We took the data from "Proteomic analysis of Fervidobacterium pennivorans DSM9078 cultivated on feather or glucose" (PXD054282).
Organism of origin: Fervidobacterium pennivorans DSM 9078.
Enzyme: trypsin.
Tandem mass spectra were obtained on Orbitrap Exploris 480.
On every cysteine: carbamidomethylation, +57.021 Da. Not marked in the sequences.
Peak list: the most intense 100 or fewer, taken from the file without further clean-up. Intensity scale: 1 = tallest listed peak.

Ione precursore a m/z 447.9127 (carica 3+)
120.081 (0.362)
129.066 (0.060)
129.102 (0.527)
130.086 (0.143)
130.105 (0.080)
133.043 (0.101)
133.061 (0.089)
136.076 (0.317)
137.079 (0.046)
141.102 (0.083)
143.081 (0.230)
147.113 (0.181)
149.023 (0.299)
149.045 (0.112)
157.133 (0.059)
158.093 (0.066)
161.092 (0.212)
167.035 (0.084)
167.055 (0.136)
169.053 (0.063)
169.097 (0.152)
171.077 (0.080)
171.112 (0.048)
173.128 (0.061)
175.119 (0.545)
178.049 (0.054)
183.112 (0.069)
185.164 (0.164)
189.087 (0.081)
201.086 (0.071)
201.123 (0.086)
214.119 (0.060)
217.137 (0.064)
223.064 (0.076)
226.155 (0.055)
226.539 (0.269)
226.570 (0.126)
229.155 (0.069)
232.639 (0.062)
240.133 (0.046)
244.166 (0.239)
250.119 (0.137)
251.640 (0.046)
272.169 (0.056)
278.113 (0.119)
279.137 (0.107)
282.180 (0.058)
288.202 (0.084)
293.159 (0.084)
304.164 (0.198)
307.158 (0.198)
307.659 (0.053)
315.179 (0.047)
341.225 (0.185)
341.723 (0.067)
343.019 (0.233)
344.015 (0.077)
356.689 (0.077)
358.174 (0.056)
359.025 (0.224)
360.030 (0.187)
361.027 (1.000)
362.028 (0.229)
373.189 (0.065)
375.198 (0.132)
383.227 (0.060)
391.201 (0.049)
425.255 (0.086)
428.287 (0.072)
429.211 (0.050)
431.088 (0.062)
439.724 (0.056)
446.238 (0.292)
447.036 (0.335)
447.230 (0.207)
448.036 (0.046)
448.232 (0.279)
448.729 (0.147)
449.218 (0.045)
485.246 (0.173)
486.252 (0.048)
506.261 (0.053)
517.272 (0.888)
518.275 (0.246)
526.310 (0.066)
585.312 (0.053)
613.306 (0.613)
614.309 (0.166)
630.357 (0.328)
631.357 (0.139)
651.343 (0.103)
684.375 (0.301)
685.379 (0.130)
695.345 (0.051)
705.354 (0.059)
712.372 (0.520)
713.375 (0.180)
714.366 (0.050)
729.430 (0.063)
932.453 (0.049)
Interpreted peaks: 175.119: y1 +R, 304.164: y2 +E, 375.198: y3 +A, 446.238: y4 +A, 517.272: y5 +A, 630.357: y6 +I, 729.430: y7 +V, 485.246: b4, 613.306: b5 +Q, 307.158: b5(2+), 712.372: b6 +V, 356.689: b6(2+), 158.093: y1-NH3, 358.174: y3-NH3, 429.211: y4-NH3, 695.345: b6-NH3, 585.312: a5, 684.375: a6, 214.119: internal-AAA, 307.659: b5(2+) M+1, 486.252: b4 M+1, 518.275: y5 M+1, 614.309: b5 M+1, 631.357: y6 M+1, 685.379: a6 M+1, 713.375: b6 M+1
Candidate sequences:
1. QRAEQVIAAAER (prob. 99%)
Modified residues: none
Theoretical neutral mass: 1340.7161 Da
Error: +0.2 ppm
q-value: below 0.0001
Source protein: ATP synthase subunit b (atpF, H9UB89)
Protein positions: 73-84
Organism: Fervidobacterium pennivorans
Measured neutral mass: 1340.716 Da